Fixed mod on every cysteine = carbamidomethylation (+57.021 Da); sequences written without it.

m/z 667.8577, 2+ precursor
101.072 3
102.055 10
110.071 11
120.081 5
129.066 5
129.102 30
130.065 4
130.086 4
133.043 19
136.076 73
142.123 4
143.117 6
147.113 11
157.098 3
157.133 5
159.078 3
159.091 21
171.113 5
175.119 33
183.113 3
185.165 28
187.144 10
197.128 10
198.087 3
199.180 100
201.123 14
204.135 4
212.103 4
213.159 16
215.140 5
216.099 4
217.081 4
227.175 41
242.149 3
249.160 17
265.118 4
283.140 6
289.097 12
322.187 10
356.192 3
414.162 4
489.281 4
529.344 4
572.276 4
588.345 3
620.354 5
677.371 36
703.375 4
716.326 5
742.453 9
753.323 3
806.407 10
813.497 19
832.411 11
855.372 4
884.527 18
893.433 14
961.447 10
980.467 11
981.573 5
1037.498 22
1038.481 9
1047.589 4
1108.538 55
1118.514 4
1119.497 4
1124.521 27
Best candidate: LIAGSSEGGAAVFR
Posterior probability: 0.99
Lower-ranked matches: n/a
PTMs: none
Chemical formula: C58H95N17O19
Precursor mass error: +1.4 ppm
Explained intensity: 42%
Measured neutral mass: 1333.701 Da
Order taken from the database: G9-V12
Peak labels: 102.055 [immonium E]; 120.081 [immonium F]; 175.119 [y1]; 198.087 [int. AGS-H2O]; 199.180 [a2]; 216.099 [int. AGS]; 227.175 [b2]; 242.149 [int. IAG]; 322.187 [y2]; 620.354 [y6]; 677.371 [y7]; 806.407 [y8]; 893.433 [y9]; 980.467 [y10]; 1037.498 [y11]; 1108.538 [y12]

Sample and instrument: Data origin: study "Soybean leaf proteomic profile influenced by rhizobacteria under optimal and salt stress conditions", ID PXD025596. Source species: Glycine max. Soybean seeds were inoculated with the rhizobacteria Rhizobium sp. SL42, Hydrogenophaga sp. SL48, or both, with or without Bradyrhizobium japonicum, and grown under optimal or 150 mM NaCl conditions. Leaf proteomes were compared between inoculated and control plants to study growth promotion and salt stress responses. Experimental condition: material: leaf; setting: growth chamber, vermiculite; time: 28 days after planting. Proteolytic enzyme: trypsin. The instrument in this experiment was Q Exactive HF.